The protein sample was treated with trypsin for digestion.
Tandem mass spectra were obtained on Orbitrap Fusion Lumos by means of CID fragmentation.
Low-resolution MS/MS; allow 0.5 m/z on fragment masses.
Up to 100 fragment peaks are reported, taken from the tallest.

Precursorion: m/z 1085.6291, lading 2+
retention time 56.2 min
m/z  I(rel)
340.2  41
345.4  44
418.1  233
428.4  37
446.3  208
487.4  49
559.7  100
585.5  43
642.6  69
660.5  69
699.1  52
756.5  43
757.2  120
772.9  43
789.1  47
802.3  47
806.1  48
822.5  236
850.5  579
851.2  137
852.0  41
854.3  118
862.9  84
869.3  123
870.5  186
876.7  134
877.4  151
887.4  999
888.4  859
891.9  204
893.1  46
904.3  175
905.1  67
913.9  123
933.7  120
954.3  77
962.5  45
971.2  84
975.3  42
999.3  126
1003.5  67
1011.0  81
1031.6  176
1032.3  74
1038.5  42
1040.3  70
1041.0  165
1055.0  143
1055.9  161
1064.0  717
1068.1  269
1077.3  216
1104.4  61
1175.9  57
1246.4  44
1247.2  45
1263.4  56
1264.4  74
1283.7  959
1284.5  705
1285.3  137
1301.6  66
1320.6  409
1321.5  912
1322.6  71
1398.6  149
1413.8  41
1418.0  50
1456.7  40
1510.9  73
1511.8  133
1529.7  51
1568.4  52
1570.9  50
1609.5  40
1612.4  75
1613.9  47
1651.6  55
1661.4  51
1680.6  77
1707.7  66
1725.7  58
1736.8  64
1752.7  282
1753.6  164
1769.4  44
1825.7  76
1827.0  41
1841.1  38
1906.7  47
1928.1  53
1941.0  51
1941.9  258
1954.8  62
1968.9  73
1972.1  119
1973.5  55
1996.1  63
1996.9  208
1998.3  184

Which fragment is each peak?
887.4,y8
1283.7,b6
1284.5,b6 iso1
850.5,b2
1320.6,y12
1752.7,y13
822.5,a2
418.1,b1
446.3,y4
870.5,y8-NH3
1753.6,y13 iso1
877.4,y13++
862.9,b10++
1510.9,b8
1996.1,b13
1263.4,y11
756.5,y7-NH3

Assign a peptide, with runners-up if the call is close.
[TMTpro]-IK[TMTpro]GC[Carbamidomethyl]TDNLTLTVAR (confident, 99%)